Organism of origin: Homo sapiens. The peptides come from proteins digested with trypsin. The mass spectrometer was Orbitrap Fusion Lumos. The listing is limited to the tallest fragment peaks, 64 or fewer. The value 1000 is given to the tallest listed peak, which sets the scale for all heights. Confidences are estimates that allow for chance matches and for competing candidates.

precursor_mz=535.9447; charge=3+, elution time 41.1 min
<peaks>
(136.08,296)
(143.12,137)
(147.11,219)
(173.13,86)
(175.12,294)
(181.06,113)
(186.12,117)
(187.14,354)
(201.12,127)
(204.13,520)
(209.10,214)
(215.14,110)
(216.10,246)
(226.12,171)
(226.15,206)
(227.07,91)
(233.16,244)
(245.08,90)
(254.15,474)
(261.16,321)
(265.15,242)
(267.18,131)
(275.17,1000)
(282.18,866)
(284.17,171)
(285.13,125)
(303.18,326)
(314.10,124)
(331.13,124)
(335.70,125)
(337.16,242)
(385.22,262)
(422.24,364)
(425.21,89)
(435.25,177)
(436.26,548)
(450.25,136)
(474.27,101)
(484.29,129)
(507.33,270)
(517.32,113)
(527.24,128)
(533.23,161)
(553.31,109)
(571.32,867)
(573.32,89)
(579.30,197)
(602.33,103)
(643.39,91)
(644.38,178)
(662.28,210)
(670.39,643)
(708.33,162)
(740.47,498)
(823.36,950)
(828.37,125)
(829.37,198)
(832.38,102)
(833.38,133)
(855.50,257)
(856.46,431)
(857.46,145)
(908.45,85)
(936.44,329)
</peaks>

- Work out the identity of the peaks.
  147.11 -> y1, 284.17 -> y2, 385.22 -> y3, 484.29 -> y4, 571.32 -> y5, 670.39 -> y6, 335.70 -> y6(2+), 209.10 -> b2, 337.16 -> b3, 450.25 -> b4, 579.30 -> b5, 708.33 -> b6, 823.36 -> b7, 936.44 -> b8, 553.31 -> y5-H2O, 908.45 -> a8, 425.21 -> internal SVTH

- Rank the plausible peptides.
    AHQLEEDIVSVTHK	0.99